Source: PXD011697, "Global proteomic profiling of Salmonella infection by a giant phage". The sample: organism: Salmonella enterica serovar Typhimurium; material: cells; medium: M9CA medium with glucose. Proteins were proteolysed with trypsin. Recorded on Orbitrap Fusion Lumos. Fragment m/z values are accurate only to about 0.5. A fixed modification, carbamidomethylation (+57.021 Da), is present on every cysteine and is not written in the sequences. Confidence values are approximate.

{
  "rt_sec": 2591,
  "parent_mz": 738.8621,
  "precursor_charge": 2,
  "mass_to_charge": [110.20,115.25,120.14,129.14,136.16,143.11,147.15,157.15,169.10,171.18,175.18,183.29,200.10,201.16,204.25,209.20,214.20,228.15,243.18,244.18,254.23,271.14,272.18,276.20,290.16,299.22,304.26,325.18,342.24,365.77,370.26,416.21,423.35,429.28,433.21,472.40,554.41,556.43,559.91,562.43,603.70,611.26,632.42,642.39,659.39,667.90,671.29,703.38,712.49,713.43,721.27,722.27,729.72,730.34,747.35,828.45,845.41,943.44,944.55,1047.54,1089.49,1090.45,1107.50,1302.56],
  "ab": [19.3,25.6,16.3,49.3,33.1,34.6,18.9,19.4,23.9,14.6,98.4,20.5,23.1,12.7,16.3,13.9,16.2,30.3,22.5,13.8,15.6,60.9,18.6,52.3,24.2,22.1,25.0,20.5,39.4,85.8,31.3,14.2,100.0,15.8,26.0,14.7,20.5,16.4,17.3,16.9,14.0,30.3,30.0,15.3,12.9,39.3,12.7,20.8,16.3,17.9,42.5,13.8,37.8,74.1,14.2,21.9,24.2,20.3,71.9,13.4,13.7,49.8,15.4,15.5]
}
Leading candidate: AAAGVFDDANVRDR - 0.99
Molecular formula: C61H97N21O22; Calculated mass: 1475.7117 Da; Matched intensity: 47%; Neutral mass: 1475.710 Da; Order not fixed by the main ion series: F6-D7, N10-R12
Peak assignments: 115.25 is a2; 120.14 is F immonium; 143.11 is b2; 157.15 is y1-H2O; 175.18 is y1; 214.20 is b3; 243.18 is a4; 271.14 is b4; 290.16 is y2; 342.24 is a5; 370.26 is b5; 423.35 is y7++; 429.28 is y3-NH3; 554.41 is y9++; 632.42 is b7 or y11++; 642.39 is y5-NH3; 659.39 is y5; 667.90 is y12++; 703.38 is y13++; 712.49 is y6-H2O; 713.43 is y6-NH3; 729.72 is p-H2O++; 747.35 is b8; 828.45 is y7-NH3; 845.41 is y7; 943.44 is y8-NH3; 1089.49 is y9-H2O; 1107.50 is y9; 1302.56 is b13